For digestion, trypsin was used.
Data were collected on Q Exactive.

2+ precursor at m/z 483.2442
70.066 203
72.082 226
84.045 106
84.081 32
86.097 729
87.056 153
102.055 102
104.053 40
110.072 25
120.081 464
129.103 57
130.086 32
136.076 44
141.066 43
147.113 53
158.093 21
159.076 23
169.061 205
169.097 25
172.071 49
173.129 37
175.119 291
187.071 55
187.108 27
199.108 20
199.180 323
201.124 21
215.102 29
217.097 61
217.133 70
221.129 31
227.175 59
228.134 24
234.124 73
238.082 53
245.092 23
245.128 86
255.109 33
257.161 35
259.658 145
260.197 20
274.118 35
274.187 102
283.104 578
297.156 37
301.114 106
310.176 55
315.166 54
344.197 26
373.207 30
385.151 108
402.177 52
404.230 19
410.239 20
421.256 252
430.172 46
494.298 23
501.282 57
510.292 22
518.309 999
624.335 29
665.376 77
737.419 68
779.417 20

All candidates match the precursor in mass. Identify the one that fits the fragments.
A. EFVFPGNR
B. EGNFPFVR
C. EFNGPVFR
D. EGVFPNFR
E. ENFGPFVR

Best fit: B
b and y ions that find a matching peak: 1 for A, 9 for B, 4 for C, 3 for D and 5 for E.

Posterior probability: 0.99
Fragment assignments:
70.066	imm. P
72.082	imm. V
84.045	imm. E-H2O
87.056	imm. N
102.055	a1
120.081	imm. F
158.093	y1-NH3
159.076	a2
169.061	b2-H2O
172.071	internal GN
175.119	y1
187.071	b2
217.133	internal FP-CO
245.128	internal FP
257.161	y2-NH3
259.658	y4^2
274.187	y2
283.104	b3-H2O
301.114	b3
344.197	internal PFV
404.230	y3-NH3
421.256	y3
430.172	b4-H2O
501.282	y4-NH3
518.309	y4
665.376	y5
779.417	y6